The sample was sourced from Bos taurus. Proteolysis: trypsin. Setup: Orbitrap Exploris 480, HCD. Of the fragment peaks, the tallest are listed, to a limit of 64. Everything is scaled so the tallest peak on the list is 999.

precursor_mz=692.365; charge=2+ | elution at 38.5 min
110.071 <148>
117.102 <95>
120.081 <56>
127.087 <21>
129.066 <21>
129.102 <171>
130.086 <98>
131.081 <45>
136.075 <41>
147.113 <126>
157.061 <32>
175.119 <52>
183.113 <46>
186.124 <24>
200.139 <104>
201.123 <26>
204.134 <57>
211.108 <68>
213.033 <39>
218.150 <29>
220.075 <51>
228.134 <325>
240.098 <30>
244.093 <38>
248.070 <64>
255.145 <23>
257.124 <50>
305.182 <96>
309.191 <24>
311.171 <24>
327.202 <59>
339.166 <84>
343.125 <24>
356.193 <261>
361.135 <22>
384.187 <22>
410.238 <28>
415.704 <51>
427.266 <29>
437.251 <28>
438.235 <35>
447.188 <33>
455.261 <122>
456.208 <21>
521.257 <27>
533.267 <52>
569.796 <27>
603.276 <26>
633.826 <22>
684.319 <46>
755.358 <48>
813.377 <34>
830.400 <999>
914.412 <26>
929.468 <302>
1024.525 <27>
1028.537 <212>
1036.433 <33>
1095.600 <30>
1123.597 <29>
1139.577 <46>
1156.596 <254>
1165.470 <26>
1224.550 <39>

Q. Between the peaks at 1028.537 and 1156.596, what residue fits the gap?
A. The gap equals 128.059 and corresponds to glutamine (Q), which has a residue mass of 128.059.

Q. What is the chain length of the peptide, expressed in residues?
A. The peptide has 13 residues.

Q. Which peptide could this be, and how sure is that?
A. VQQVVPAESSSPR
Est. probability: 0.99
Lower-ranked matches: none

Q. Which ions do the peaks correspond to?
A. 830.400 is y8+, 228.134 is b2+, 929.468 is y9+, 356.193 is b3+, 1156.596 is y11+, 1028.537 is y10+, 455.261 is b4+, 200.139 is a2+, 339.166 is b3-NH3+, 211.108 is b2-NH3+, 327.202 is int QVV, 175.119 is y1+, 533.267 is y5+, 415.704 is y8++, 257.124 is int QQ, 1139.577 is y11-NH3+, 438.235 is b4-NH3+, 813.377 is y8-NH3+, 427.266 is a4+, 437.251 is b4-H2O+, 569.796 is y11-H2O++, 255.145 is y2-NH3+, 633.826 is y12-H2O++

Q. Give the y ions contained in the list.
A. y1, y5, y8, y9, y10 and y11.

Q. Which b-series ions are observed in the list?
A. b2, b3 and b4.